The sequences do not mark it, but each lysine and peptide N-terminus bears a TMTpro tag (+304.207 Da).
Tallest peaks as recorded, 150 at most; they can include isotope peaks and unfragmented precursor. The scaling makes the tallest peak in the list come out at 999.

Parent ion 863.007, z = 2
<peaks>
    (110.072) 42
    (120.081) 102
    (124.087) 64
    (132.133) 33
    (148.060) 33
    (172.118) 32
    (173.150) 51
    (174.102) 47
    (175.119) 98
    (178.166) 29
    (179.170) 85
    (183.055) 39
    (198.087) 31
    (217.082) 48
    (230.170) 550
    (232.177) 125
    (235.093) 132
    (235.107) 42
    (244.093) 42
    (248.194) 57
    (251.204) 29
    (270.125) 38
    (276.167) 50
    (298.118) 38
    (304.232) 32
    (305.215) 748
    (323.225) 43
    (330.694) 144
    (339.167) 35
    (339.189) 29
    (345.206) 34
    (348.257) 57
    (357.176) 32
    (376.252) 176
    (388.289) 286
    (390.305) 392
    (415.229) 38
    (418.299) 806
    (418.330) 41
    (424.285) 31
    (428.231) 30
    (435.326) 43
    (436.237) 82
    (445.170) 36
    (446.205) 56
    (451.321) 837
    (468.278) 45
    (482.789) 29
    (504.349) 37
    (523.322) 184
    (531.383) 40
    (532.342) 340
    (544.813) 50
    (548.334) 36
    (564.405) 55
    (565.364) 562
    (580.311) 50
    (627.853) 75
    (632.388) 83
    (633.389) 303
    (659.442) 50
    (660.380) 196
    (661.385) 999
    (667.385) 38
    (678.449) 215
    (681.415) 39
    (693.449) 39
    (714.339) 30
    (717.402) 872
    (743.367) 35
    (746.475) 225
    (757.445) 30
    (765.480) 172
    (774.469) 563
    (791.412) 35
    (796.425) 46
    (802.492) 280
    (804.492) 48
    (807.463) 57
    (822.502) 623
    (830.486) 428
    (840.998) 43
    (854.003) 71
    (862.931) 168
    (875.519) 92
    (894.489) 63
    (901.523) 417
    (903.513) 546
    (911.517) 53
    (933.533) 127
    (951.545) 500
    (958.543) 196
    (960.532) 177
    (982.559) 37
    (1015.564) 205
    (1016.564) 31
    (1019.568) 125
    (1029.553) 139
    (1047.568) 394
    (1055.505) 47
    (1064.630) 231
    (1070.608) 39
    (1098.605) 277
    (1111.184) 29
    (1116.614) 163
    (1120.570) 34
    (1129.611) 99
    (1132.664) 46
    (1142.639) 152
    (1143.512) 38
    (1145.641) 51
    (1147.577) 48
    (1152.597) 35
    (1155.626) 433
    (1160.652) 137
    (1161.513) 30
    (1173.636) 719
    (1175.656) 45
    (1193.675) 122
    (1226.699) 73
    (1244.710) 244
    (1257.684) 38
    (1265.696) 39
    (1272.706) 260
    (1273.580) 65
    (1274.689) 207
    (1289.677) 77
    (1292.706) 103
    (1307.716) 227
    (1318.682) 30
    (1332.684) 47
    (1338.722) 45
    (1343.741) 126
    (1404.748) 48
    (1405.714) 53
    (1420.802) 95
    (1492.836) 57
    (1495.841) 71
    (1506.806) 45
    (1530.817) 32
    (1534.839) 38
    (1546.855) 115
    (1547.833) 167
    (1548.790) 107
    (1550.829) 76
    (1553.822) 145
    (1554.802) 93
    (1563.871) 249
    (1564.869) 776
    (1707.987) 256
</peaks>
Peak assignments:
y1 451.321
y2 565.364
y3 678.449
y4 765.480
y5 822.502
y6 951.545
y7 1064.630
y8 1193.675
y9 1307.716
b1 418.299
b2 532.342
b3 661.385
b4 774.469
b5 903.513
b6 960.532
b7 1047.568
b8 1160.652
b9 1274.689
y2-17 548.334
y5-18 804.492
y6-18 933.533
y8-18 1175.656
b4-17 757.445
b7-18 1029.553
b8-18 1142.639
a1 390.305
a2 504.349
a3 633.389
a4 746.475
a5 875.519
a7 1019.568
precursor-18^2+ 854.003
internal NE 244.093
internal NEI-18 339.167
internal NEI 357.176
whole tag 305.215
reporter ion 132.133
Peptide matches: {"LNEIEGSLNK": "99%"}
Mods: only the fixed ones; Monoisotopic mass: 1723.9965 Da; Bond coverage: 9 of 9; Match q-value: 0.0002; Protein's organism: Mus musculus; Measured neutral mass: 1723.999 Da

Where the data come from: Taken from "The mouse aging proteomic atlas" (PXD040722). Sample from Mus musculus. Sample conditions: strain: C57BL/6J; genotype: wild type; mixed in run: ages 6, 15, 24 and 30 months. The protease here was trypsin. Instrument: Orbitrap Fusion Lumos.